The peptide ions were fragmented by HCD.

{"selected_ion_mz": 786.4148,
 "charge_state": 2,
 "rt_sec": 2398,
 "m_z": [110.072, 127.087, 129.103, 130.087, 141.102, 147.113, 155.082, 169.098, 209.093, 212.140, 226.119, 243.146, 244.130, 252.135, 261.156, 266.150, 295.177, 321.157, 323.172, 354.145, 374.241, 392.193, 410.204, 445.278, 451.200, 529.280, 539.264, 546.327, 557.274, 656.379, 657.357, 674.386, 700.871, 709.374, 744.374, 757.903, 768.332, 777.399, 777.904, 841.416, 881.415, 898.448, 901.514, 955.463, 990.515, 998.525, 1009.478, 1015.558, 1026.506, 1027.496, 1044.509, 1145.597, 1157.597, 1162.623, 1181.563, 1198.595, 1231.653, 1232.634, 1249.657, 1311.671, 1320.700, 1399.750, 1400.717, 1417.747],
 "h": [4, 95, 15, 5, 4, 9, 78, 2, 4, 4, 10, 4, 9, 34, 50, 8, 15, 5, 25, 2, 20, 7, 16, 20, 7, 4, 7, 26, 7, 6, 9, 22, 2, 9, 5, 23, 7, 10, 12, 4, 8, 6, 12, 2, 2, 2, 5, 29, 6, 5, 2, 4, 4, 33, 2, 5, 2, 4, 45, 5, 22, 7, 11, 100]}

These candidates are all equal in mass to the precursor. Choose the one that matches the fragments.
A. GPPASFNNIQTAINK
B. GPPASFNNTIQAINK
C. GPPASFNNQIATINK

GPPASFNNIQTAINK, option A. Match counts for b and y ions: 23 for A, 19 for B and 20 for C.

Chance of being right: 99%
Explained peaks: 127.087: a2 | 129.103: y1-H2O | 130.087: y1-NH3 | 141.102: int(PA-CO) | 147.113: y1 | 155.082: b2 | 169.098: int(PA) | 243.146: y2-H2O | 244.130: y2-NH3 | 252.135: b3 | 261.156: y2 | 266.150: int(PPA) | 295.177: a4 | 323.172: b4 | 374.241: y3 | 392.193: b5-H2O | 410.204: b5 | 445.278: y4 | 529.280: a6 | 539.264: b6-H2O | 546.327: y5 | 557.274: b6 | 656.379: y6-H2O | 657.357: y6-NH3 | 674.386: y6 | 700.871: y13-NH3++ | 709.374: y13++ | 757.903: y14++ | 768.332: b8-NH3 | 777.904: prec-NH3++ | 881.415: b9-NH3 | 898.448: b9 | 901.514: y8 | 998.525: y9-NH3 | 1009.478: b10-NH3 | 1015.558: y9 | 1026.506: b10 | 1145.597: y10-NH3 | 1162.623: y10 | 1181.563: b12-NH3 | 1198.595: b12 | 1231.653: y11-H2O | 1232.634: y11-NH3 | 1249.657: y11 | 1311.671: b13 | 1320.700: y12 | 1400.717: y13-NH3 | 1417.747: y13